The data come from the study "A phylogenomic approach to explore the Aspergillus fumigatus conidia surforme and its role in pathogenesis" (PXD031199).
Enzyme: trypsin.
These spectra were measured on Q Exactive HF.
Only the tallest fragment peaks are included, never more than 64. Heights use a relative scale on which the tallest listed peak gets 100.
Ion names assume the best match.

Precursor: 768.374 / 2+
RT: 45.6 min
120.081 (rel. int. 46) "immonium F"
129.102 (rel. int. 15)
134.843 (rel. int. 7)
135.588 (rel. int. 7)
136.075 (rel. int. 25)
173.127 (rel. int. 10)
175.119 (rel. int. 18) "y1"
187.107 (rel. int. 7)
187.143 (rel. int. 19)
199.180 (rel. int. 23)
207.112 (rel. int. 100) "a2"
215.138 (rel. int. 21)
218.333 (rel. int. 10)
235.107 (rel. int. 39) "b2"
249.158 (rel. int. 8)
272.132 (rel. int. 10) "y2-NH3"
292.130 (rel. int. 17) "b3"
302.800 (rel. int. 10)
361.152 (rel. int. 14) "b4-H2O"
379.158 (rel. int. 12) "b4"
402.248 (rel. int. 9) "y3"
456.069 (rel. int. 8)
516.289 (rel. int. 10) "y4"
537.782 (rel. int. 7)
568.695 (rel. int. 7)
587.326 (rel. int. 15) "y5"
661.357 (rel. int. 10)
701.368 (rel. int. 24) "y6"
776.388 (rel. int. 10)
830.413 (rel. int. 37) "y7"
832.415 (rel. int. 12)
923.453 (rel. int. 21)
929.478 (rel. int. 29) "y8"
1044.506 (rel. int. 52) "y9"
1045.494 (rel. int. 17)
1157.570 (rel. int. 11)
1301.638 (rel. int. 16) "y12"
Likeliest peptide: SFGSIDVENANINR
Conf.: 0.99
Explained intensity: 63%
Cleavages seen: 11 of 13
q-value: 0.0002
Observed mass: 1534.733 Da